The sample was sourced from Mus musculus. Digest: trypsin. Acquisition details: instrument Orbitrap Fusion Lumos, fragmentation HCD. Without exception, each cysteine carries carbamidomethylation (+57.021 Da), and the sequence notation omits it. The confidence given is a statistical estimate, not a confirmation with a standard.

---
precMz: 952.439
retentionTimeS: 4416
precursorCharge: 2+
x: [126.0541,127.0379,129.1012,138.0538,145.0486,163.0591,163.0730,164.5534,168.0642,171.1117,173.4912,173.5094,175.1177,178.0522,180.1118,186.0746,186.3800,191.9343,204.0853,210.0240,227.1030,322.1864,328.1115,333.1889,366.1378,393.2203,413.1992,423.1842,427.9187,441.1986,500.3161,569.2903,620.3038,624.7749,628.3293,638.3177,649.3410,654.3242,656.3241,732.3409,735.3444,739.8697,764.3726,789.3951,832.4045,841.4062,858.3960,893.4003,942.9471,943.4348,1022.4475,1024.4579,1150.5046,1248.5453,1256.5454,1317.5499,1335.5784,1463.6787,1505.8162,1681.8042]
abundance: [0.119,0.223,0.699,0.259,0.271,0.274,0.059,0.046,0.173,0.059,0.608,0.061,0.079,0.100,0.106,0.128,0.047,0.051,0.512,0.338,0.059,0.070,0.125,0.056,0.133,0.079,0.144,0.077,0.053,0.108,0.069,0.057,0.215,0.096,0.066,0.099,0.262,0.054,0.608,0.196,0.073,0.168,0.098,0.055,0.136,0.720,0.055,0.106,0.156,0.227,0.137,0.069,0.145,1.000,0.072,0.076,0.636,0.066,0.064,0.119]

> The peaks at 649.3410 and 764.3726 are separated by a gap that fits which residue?
Between the peaks lies a gap of 115.0316, matching aspartate (D), for which the residue mass is 115.0269.

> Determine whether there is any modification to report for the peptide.
Yes, this peptide carries cyclisation to pyroglutamate on the N-terminus.

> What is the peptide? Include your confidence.
(-17.03)-QESLKSPEEEDQQAFR [99%]

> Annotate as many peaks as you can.
175.1177: y1
322.1864: y2
328.1115: b3
393.2203: y3
413.1992: a4
423.1842: b4-H2O
441.1986: b4
569.2903: b5
624.7749: y10^2+
628.3293: a6
638.3177: b6-H2O
649.3410: y5
656.3241: b6
732.3409: y12^2+
764.3726: y6
832.4045: y14^2+
893.4003: y7
943.4348: precursor-H2O^2+
1022.4475: y8
1248.5453: y10
1317.5499: y11-H2O
1335.5784: y11
1463.6787: y12